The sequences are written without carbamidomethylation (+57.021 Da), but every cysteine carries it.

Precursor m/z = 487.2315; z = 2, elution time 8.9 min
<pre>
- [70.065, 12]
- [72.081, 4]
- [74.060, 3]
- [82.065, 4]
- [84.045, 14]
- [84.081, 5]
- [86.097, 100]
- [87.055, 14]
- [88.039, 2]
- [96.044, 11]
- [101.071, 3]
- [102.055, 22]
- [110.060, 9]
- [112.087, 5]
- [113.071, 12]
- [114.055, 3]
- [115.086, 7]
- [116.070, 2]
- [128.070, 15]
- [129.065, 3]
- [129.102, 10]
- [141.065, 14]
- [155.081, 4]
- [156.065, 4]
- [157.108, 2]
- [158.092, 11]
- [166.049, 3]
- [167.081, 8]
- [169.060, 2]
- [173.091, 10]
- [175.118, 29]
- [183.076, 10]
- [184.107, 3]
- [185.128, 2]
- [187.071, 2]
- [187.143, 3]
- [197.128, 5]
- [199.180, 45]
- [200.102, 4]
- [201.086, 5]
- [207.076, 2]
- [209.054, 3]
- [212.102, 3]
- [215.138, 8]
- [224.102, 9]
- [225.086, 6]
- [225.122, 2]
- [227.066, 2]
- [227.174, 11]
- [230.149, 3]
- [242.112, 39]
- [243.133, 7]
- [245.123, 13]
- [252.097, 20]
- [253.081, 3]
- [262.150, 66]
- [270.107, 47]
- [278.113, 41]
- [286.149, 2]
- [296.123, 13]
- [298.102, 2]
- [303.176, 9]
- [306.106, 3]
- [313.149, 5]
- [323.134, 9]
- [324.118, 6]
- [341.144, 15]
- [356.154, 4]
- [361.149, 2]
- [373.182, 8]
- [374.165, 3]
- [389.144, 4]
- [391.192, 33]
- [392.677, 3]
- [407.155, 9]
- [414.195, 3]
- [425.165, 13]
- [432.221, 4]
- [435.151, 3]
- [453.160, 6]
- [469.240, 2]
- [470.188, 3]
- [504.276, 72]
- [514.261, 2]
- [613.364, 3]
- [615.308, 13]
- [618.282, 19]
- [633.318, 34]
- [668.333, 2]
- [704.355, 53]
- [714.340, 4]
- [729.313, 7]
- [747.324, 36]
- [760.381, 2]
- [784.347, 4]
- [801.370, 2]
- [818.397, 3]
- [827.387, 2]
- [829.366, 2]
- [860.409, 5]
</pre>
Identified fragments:
ion	m/z
imm. E-H2O	84.045
imm. L/I	86.097
imm. N	87.055
imm. E	102.055
imm. R-NH3	112.087
a1	128.070
b1	156.065
y1-H2O	157.108
y1-NH3	158.092
AE-CO internal	173.091
y1	175.118
AE-H2O internal	183.076
AE internal	201.086
EL-CO internal	215.138
EL-H2O internal	225.122
a2	242.112
EL internal	243.133
y2-NH3	245.123
b2-H2O	252.097
b2-NH3	253.081
y2	262.150
b2	270.107
a3	313.149
b3-H2O	323.134
b3-NH3	324.118
b3	341.144
y3-H2O	373.182
y3-NH3	374.165
y3	391.192
b4-NH3	453.160
b4	470.188
y4	504.276
y5-H2O	615.308
y5	633.318
y6	704.355
y7-NH3	801.370
y7	818.397
Plausible peptides:
1) (+26.02)-ENAELESR (high, 85%)
2) none of these (very low, 15%)
PTMs: an acetaldehyde adduct on the N-terminus
Calculated mass: 972.4512 Da
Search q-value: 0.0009
Measured neutral mass: 972.448 Da
Residues the ladder does not order: none

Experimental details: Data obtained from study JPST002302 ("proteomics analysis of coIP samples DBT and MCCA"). Sampled organism(s): Mus musculus. Protein digestion was performed with trypsin. The peptide ions were fragmented by HCD; the mass spectrometer was Q Exactive.